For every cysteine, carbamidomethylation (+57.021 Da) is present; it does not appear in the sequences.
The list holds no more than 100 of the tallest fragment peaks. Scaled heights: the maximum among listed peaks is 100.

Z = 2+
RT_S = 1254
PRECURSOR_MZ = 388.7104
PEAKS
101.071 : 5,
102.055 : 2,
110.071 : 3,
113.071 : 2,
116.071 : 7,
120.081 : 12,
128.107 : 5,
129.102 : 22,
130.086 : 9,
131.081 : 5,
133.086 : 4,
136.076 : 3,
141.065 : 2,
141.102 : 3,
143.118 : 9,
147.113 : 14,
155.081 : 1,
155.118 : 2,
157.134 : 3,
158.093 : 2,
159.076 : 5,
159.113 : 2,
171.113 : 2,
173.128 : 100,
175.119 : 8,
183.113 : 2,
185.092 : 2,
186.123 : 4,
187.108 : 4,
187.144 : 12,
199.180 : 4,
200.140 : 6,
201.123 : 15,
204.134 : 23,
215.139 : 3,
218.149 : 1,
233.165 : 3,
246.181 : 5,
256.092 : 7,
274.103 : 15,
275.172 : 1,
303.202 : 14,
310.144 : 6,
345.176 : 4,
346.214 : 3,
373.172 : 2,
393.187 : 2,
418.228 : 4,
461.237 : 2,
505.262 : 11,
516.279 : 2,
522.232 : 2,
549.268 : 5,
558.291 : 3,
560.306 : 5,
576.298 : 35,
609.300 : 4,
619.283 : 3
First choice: SLASDVGK (confidence 0.99)
Mods: none; Elemental formula: C32H57N9O13; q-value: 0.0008; Source protein: Uncharacterized protein (D9Q98_005393, A0A9D4TLV7); Protein positions: 38-45; Order taken from the database: S1-L2
Fragment matches:
129.102 → y1-H2O
130.086 → y1-NH3
131.081 → internal-AS-CO
141.065 → internal-AS-H2O
147.113 → y1
159.076 → internal-AS
173.128 → a2
183.113 → b2-H2O
186.123 → y2-H2O
187.108 → y2-NH3
201.123 → b2
204.134 → y2
256.092 → internal-ASD-H2O
274.103 → internal-ASD
303.202 → y3
373.172 → internal-ASDV
418.228 → y4
505.262 → y5
558.291 → y6-H2O
576.298 → y6

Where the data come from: The biological source of the sample is Chlorella vulgaris. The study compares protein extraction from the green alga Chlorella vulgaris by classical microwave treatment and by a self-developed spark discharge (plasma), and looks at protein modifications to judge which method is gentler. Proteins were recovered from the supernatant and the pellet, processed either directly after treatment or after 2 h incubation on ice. Experimental condition: material: whole cells; treatment: spark discharge; extract: pellet; time: directly processed. Proteins were digested with trypsin. MS/MS on Q Exactive, fragmentation by HCD.